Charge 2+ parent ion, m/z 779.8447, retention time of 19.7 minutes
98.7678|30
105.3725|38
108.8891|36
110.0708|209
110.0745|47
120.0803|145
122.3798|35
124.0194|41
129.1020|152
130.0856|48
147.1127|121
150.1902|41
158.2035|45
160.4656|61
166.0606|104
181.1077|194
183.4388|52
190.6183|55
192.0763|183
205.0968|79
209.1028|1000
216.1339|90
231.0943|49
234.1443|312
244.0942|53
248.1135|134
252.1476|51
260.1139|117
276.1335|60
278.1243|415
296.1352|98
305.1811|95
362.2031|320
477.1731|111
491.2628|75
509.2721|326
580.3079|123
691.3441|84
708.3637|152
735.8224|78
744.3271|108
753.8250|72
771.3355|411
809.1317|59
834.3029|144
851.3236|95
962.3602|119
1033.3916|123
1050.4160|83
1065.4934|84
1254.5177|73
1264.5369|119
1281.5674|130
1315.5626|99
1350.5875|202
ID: AHS(-h2o)TDNQDQAFGASK
Posterior probability: 0.80
Other candidates: AHSTD(-h2o)NQDQAFGASK (confidence 0.05)
Same sequence; the site is what is uncertain.
Observed mass: 1557.675 Da
Marked peaks under the best match: 110.0708: H immonium | 120.0803: F immonium | 129.1020: y1-H2O | 130.0856: y1-NH3 | 147.1127: y1 | 181.1077: a2 | 205.0968: internal-FG | 209.1028: b2 | 216.1339: y2-H2O | 234.1443: y2 | 244.0942: internal-QD | 260.1139: b3-H2O | 276.1335: internal-AFG | 278.1243: b3 | 305.1811: y3 | 362.2031: y4 | 491.2628: y5-H2O | 509.2721: y5 | 580.3079: y6 | 691.3441: y7-NH3 | 708.3637: y7 | 744.3271: y14^2+ | 771.3355: prec-NH3^2+ | 834.3029: b8-NH3 | 851.3236: b8 | 962.3602: b9-NH3 | 1033.3916: b10-NH3 | 1050.4160: b10 | 1065.4934: y10 | 1254.5177: b12 | 1264.5369: y12-NH3 | 1281.5674: y12 | 1350.5875: y13

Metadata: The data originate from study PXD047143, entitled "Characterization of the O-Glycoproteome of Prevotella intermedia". Sample origin: Prevotella intermedia ATCC 25611 = DSM 20706. Sample details: strain: ATCC 25611. Digestion was done with trypsin. MS used: Orbitrap Fusion Lumos.